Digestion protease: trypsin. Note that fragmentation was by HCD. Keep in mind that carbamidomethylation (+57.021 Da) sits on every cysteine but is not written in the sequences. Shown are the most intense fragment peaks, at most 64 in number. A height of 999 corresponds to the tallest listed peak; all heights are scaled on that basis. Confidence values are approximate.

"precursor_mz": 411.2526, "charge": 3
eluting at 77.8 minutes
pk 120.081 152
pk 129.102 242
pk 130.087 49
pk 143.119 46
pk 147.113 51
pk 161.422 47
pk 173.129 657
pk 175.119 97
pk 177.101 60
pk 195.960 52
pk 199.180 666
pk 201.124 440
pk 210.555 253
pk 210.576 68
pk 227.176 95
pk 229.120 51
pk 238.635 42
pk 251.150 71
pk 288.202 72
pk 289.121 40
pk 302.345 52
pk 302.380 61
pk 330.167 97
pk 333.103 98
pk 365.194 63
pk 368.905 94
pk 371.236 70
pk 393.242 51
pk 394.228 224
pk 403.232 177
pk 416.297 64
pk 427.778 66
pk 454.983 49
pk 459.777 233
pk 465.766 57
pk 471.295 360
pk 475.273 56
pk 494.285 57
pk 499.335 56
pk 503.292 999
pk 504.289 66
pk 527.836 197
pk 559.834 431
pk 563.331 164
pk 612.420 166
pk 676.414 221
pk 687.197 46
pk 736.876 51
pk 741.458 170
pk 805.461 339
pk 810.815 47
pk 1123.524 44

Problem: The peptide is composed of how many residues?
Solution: The peptide has 10 residues.

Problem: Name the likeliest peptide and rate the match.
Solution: ILSLELM[+15.9949]KLR (prob. 99%)

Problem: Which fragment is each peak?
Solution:
y8^2: 503.292
a2: 199.180
internal-LS-28: 173.129
internal-LS: 201.124
y9^2: 559.834
y8-64^2: 471.295
y6: 805.461
y7^2: 459.777
y6-18^2: 394.228
y5: 676.414
y9-64^2: 527.836
y6^2: 403.232
y6-64: 741.458
y5-64: 612.420
y4: 563.331
y1: 175.119
internal-SLE: 330.167
b2: 227.176
y2: 288.202
y6-64^2: 371.236
y7-64^2: 427.778
y3: 416.297
y8-18^2: 494.285
y4-64: 499.335

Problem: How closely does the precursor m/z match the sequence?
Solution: The calculated m/z equals 411.2529; accordingly, the error equals -0.8 ppm.

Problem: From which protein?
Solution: Hyaluronan mediated motility receptor (HMMR, O75330), residues 165 to 174.

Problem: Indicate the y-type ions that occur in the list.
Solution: y1, y2, y3, y4, y5, y6, y7, y8 and y9.